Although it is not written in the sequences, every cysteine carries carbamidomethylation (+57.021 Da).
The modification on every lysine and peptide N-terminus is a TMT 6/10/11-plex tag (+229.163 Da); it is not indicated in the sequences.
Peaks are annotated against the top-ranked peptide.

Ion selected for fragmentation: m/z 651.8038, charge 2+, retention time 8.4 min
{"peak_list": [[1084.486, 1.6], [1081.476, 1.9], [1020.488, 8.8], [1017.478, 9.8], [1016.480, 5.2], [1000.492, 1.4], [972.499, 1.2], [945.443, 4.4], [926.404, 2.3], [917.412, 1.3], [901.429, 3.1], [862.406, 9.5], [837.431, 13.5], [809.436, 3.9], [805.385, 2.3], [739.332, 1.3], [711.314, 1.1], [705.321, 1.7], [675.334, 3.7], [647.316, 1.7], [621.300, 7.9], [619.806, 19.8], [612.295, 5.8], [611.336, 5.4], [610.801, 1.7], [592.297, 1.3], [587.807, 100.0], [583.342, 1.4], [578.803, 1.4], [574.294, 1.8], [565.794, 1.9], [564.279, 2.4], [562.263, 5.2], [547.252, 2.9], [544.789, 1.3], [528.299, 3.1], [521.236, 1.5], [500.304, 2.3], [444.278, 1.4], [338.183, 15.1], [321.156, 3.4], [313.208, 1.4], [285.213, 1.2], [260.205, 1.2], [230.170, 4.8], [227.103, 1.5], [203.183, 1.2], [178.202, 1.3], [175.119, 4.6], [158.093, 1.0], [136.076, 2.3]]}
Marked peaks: 175.119 -> y1 +R, 338.183 -> y2 +Y, 564.279 -> y4 +PE, 711.314 -> y5 +M[Oxidation], 926.404 -> y8 +GGT, 592.297 -> b4, 739.332 -> b5 +M[Oxidation], 158.093 -> y1-17, 321.156 -> y2-17, 547.252 -> y4-17, 647.316 -> y5-64, 805.385 -> y7-64, 862.406 -> y8-64, 528.299 -> b4-64, 675.334 -> b5-64, 901.429 -> b7-64, 619.806 -> p-64(2+), 136.076 -> Imm-Y, 230.170 -> tag ion
Putative IDs:
1. M[Oxidation]GGTM[Oxidation]PEYR (probable)
Modified residues: oxidation on M1 and oxidation on M5
Monoisotopic mass: 1301.5947 Da
Mass error: -1.3 ppm
Explained intensity: 30%
Measured neutral mass: 1301.593 Da
Order taken from the database: G2-T4, P6-E7

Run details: The sample under study is from Mus musculus. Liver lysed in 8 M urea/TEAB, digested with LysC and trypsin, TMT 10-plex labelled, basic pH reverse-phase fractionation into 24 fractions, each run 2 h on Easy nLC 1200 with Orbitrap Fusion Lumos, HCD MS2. Recorded for this sample: run type: fraction series; material: liver; genotype: Hlcs floxed; time: 24 h fasted; tmt mix: eGFP-injected control and iCre-injected Hlcs liver knockout; fraction: 1. Proteins were cut into peptides with trypsin. Instrument and fragmentation method: Orbitrap Fusion Lumos, HCD.